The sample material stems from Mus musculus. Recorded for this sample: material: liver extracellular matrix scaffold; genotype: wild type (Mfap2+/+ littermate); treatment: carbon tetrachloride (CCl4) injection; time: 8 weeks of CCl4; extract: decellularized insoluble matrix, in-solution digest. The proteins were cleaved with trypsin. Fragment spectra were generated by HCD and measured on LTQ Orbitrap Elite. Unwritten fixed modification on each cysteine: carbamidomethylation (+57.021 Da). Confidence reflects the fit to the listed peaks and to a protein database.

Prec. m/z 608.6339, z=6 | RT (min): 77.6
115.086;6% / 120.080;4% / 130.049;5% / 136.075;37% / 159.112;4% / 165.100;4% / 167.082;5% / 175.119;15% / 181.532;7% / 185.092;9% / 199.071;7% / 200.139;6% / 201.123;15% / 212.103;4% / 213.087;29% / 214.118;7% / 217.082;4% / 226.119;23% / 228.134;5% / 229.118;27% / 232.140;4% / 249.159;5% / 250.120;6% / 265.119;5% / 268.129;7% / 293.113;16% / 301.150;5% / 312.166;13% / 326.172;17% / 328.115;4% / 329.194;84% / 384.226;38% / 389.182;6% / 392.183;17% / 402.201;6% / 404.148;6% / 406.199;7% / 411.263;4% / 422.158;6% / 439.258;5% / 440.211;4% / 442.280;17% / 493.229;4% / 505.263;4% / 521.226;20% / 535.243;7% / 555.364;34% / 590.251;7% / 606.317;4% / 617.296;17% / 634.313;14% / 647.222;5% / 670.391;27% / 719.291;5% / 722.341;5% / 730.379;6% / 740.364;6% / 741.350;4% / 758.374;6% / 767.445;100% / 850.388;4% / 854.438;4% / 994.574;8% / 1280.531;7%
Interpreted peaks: 175.12 y1, 232.14 y2, 329.19 y3, 165.10 y3++, 442.28 y4, 555.36 y5, 670.39 y6, 767.45 y7, 384.23 y7++, 994.57 y9, 229.12 b2, 392.18 b3, 521.23 b4, 634.31 b5, 850.39 b7, 1280.53 b11, 312.17 y3-NH3, 201.12 a2, 493.23 a4, 606.32 a5, 167.08 internal-PS-H2O, 185.09 internal-PS, 199.07 internal-SE-H2O, 200.14 internal-NI-CO, 213.09 internal-PD, 214.12 internal-VN, 217.08 internal-SE, 226.12 internal-PQ, 228.13 internal-NI, 265.12 internal-EY-CO, 293.11 internal-EY, 301.15 internal-SVN, 326.17 internal-DLP, 389.18 internal-PQY, 402.20 internal-TSVN, 404.15 internal-EYE-H2O, 406.20 internal-YEL, 422.16 internal-EYE, 439.26 internal-LDLP, 535.24 internal-EYEL, 617.30 internal-PQYLD, 730.38 internal-PQYLDL, 136.08 imm(Y)
Rank 1: VEYELSEEGDEPQYLDLPSTATSVNIPDLLPGR
How sure: very likely
Modifications: none; Molecular formula: C160H248N38O59; Calculated monoisotopic mass: 3645.7574 Da; Mass error: +0.6 ppm; Cleavages seen: 14 of 32; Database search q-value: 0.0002; Observed mass: 3645.760 Da; Residues the ladder does not order: V1-E2, S6-E7, E8-E11, P12-V24, N25-I26